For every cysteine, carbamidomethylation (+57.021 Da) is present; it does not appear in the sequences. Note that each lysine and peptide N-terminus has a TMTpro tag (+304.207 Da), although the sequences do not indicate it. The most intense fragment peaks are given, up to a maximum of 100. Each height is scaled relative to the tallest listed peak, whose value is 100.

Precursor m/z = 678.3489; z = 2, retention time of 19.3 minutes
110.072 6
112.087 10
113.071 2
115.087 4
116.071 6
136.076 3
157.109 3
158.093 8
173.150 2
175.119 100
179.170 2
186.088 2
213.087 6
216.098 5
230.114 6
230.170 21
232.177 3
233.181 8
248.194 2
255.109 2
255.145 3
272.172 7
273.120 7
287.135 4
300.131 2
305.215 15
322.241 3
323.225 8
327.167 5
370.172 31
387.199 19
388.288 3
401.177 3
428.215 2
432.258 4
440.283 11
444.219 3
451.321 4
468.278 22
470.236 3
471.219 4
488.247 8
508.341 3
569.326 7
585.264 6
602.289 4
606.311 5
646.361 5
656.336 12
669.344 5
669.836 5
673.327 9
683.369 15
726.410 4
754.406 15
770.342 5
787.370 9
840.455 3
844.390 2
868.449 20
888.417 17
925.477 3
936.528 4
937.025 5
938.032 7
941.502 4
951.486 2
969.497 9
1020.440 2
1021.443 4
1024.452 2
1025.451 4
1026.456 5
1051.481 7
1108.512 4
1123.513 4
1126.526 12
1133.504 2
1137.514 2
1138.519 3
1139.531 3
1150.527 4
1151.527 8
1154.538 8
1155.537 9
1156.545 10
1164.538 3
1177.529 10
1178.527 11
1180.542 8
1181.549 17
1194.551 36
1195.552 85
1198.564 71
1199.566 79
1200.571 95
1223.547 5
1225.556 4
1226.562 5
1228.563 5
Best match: YTNANTPDR [99%]
Modifications: only the fixed ones; Molecular formula: C51[13C]7H91N15[15N]2O20; Calculated mass: 1354.6802 Da; Explained intensity: 36%; Bond coverage: 7 of 8; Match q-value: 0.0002; Species: Bos taurus; Neutral mass: 1354.683 Da
Annotated peaks:
mz,ion
112.087,imm. R-NH3
136.076,imm. Y
157.109,y1-H2O
158.093,y1-NH3
175.119,y1
273.120,y2-NH3
287.135,internal TNA
300.131,internal NAN
305.215,cleaved tag
370.172,y3-NH3
387.199,y3
401.177,internal TNAN
440.283,a1
468.278,b1
470.236,y4-H2O
471.219,y4-NH3
488.247,y4
569.326,b2
585.264,y5-NH3
602.289,y5
669.344,prec-H2O^2
669.836,prec-NH3^2
673.327,y6
683.369,b3
726.410,a4
754.406,b4
770.342,y7-NH3
787.370,y7
840.455,a5
868.449,b5
888.417,y8
941.502,a6
951.486,b6-H2O
969.497,b6

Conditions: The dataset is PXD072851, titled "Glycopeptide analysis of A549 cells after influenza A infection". Cells lysed in strong lysis buffer, trypsin digestion, TMT labelling, glycopeptide enrichment with phenylboronic acid beads (glyco proteome), off-line pre-fractionation, nano-LC-MS/MS on Orbitrap (Q Exactive Plus / Exploris 480). Digestion protease: trypsin. The peptide ions were fragmented by HCD.